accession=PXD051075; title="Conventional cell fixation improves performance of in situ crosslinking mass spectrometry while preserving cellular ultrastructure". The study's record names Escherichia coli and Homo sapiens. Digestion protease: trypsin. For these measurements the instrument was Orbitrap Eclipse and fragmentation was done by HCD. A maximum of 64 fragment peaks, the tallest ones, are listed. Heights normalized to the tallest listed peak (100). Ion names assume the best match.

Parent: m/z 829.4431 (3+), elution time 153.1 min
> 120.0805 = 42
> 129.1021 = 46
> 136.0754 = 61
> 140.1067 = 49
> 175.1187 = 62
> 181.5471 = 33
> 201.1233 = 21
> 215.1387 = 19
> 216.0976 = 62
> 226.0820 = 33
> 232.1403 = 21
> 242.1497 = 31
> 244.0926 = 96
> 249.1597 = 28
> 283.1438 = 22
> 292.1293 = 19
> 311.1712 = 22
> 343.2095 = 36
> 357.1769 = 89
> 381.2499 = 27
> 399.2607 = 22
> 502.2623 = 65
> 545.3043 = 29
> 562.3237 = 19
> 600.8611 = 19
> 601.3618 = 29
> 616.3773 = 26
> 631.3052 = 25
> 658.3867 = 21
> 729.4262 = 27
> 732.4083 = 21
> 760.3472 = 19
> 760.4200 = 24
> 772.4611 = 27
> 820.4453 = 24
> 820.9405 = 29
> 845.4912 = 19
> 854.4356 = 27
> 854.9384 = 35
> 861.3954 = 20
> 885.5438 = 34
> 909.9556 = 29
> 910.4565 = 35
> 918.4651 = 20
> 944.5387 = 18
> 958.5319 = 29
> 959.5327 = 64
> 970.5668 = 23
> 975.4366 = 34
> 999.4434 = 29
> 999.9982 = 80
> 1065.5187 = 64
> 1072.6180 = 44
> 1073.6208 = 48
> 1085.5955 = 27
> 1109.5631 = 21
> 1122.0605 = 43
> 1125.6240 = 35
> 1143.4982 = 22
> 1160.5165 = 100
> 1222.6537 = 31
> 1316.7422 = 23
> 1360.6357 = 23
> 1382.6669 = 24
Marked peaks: 175.1187: y1; 502.2623: y4; 631.3052: y5; 760.3472: y6; 861.3954: y7; 975.4366: y8; 1160.5165: y10; 1360.6357: y12; 215.1387: b2; 399.2607: b3; 562.3237: b4; 772.4611: b6; 885.5438: b7; 1143.4982: y10-NH3; 381.2499: b3-H2O; 136.0754: imm(Y)
Hits:
1) LTK(prop)YPLLLQSIGQNTEEPTER [0.90]
Mods: propionylation on K3
Monoisotopic mass: 2485.3064 Da
Error: +0.4 ppm
Matched intensity: 26%
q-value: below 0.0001
From protein: Rho guanine nucleotide exchange factor 1 (ARHGEF1, Q92888)
Protein's organism: Homo sapiens
Residues whose order the peaks leave open: L1-T2, P5-L6, L8-Q9, S10-I11, G12-Q13, P18-E20